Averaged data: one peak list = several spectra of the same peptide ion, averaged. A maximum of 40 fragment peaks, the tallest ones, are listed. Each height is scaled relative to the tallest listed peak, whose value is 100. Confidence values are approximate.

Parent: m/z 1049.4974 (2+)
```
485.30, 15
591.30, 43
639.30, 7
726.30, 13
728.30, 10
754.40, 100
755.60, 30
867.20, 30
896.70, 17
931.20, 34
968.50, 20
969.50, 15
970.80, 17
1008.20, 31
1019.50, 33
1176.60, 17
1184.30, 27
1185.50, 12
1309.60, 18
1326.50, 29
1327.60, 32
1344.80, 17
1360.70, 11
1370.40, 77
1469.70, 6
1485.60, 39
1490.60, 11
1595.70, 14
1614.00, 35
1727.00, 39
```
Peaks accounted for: 591.30 = y4+; 754.40 = y5+ +Y; 867.20 = y6+ +L; 968.50 = y7+ +T; 1184.30 = y9+ +ES; 1370.40 = y10+ +W; 1485.60 = y11+ +D; 1614.00 = y12+ +Q; 1727.00 = y13+ +I; 485.30 = b5+; 728.30 = b7+ +QD; 1344.80 = b12+; 1595.70 = y12-H2O+; 1326.50 = b12-H2O+; 1327.60 = b12-NH3+; 1490.60 = b13-NH3+; 755.60 = y5+ 13C; 969.50 = y7+ 13C; 1185.50 = y9+ 13C
Sequences that fit: {"SNGIIQDWESTLYTWER": "99%"}
Chemical formula: C94H136N24O31
Calculated mass: 2096.9803 Da
Taxon: Schizosaccharomyces pombe
Residues the ladder does not order: S1-I4, E9-S10, T14-R17

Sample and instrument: The specimen is from Schizosaccharomyces pombe. Fragmentation used: CID. The fragment scans are low resolution (about ±0.5 m/z).